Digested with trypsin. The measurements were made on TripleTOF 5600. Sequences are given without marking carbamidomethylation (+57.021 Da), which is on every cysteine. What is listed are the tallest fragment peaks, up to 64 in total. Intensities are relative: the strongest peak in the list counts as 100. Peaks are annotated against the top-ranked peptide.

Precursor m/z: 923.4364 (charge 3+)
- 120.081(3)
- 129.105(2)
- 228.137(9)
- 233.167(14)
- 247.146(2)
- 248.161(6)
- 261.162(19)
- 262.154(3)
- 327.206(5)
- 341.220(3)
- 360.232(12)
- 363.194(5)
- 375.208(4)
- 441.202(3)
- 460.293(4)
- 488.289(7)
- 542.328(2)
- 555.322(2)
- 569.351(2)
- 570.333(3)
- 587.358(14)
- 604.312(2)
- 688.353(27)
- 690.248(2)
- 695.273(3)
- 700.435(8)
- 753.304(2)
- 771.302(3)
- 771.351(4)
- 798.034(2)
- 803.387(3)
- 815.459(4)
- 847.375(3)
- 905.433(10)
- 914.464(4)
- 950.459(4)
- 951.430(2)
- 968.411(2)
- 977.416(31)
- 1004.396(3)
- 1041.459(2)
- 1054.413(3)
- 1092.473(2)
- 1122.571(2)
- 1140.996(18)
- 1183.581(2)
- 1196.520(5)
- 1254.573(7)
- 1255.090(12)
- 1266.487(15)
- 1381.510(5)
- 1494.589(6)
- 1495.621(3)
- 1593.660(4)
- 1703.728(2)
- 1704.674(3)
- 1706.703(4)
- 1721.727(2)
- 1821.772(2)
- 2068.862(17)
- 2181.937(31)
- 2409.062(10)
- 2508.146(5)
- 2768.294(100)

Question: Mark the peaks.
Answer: {"248.16": "y2", "363.19": "y3", "688.35": "y6", "803.39": "y7", "950.46": "y8", "977.42": "y16^2", "2068.86": "y17", "2181.94": "y18", "1141.00": "y19^2", "2409.06": "y20", "2508.15": "y21", "1254.57": "y21^2", "261.16": "b2", "360.23": "b3", "488.29": "b4", "587.36": "b5", "700.44": "b6", "815.46": "b7", "968.41": "y16-H2O^2", "1196.52": "y20-NH3^2", "569.35": "b5-H2O", "570.33": "b5-NH3", "233.17": "a2", "460.29": "a4", "2768.29": "precursor", "247.15": "int. FV", "327.21": "int. VQV", "341.22": "int. QVI", "441.20": "int. IDPD", "120.08": "imm(F)"}

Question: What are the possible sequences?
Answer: LFVQVIDPDEEDRFDFDPLDDTK
Probability correct: 99%